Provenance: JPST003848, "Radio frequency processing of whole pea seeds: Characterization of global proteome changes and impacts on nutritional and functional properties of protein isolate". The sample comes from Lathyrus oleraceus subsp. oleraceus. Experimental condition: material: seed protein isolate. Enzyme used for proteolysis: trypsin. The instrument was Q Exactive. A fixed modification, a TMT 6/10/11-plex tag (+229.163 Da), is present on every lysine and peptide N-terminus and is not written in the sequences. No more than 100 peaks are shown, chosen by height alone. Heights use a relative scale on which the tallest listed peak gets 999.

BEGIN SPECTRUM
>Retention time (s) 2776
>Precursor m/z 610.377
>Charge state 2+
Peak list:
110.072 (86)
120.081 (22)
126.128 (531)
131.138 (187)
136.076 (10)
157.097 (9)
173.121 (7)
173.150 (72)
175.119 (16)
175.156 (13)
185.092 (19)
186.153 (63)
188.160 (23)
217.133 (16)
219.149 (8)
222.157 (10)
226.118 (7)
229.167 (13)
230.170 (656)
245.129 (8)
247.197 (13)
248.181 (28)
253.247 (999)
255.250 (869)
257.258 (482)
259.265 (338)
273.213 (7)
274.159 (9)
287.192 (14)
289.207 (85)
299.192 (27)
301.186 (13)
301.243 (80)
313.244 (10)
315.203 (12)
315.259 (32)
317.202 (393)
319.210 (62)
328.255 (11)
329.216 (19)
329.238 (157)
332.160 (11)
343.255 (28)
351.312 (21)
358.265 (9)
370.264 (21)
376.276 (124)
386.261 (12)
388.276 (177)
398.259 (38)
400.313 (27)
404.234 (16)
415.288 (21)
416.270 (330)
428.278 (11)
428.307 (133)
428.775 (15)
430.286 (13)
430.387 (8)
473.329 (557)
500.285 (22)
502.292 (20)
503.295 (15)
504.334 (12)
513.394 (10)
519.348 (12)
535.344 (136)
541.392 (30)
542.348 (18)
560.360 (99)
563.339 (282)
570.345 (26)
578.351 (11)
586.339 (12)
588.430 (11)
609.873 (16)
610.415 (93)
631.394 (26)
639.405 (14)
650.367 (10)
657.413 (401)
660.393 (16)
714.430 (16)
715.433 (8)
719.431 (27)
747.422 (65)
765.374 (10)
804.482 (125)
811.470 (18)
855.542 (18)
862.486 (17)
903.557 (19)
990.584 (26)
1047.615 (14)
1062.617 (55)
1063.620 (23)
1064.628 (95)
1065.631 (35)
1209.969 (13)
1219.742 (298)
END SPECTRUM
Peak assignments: imm. F 120.08, reporter ion 126.13, reporter ion 131.14, intact tag 230.17, a1 289.21, b1 317.20, FPS internal 332.16, y1-18 358.27, y1 376.28, a2 388.28, b2-18 398.26, b2 416.27, y2 473.33, a3 535.34, y3-18 542.35, y3 560.36, b3 563.34, y4-18 639.41, y4 657.41, b4 660.39, a5 719.43, b5 747.42, y5 804.48, y6 903.56, prec 1219.74
Shortlist:
  SVFPSPK, probability 99%
Theoretical neutral mass: 1218.7378 Da; Intensity explained: 50%; Bond coverage: 6 of 6; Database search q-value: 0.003; Precursor neutral mass: 1218.739 Da; Order not fixed by the main ion series: none